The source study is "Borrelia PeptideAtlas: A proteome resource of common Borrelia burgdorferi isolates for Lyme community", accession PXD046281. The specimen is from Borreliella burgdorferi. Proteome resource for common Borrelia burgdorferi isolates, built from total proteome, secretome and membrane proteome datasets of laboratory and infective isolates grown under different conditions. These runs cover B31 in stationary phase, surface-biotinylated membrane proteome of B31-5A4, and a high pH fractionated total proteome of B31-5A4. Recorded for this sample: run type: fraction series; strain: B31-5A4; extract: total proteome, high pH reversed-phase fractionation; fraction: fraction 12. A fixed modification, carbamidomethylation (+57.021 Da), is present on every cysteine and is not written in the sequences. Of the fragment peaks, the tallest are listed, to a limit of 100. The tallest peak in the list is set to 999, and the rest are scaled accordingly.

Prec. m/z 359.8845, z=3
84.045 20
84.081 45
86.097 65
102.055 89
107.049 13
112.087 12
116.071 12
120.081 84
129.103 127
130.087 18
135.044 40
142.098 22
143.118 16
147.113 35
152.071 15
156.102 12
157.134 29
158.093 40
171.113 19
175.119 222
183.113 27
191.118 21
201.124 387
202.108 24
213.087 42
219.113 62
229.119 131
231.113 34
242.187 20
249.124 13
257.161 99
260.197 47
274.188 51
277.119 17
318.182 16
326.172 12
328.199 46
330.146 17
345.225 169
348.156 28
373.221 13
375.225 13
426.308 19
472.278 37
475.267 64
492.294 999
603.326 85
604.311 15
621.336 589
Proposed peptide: unassigned
Measured neutral mass: 1076.632 Da